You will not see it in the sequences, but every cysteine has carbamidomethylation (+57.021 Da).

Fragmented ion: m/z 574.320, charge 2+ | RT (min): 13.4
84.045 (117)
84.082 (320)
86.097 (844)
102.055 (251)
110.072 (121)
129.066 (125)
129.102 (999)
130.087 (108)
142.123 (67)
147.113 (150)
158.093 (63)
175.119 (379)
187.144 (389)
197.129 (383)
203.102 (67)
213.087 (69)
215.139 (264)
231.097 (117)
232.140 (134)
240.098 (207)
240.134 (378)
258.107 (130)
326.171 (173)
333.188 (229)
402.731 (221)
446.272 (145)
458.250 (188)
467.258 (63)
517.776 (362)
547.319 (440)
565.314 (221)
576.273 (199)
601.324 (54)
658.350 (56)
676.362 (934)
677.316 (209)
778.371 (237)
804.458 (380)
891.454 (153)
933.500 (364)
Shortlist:
* LTEKETLASR [near certain, 99%]
Modified residues: none; Calculated monoisotopic mass: 1146.6245 Da; Matched intensity: 69%; Bond coverage: 8 of 9; Protein match: Polyribonucleotide nucleotidyltransferase (pnp, Q1DAM1); Position in protein: 80-89; Precursor neutral mass: 1146.625 Da
Peaks accounted for: 84.05 imm. E-H2O | 84.08 imm. K-NH3 | 86.10 imm. L/I | 102.06 imm. E | 158.09 y1-NH3 | 175.12 y1 | 187.14 a2 | 197.13 b2-H2O | 203.10 internal TE-CO | 213.09 internal TE-H2O | 215.14 b2 | 231.10 internal TE | 326.17 b3-H2O | 333.19 y3 | 402.73 y7^2+ | 446.27 y4 | 458.25 y8-H2O^2+ | 467.26 y8^2+ | 517.78 y9^2+ | 547.32 y5 | 565.31 p-H2O^2+ | 601.32 b5 | 658.35 y6-H2O | 676.36 y6 | 804.46 y7 | 933.50 y8

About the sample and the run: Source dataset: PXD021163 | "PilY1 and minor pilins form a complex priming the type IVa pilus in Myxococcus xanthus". Material from Myxococcus xanthus DK 1622 was analysed. Conditions of this sample: strain: DK1622 derivative. enzyme=trypsin. The instrument used was Q Exactive.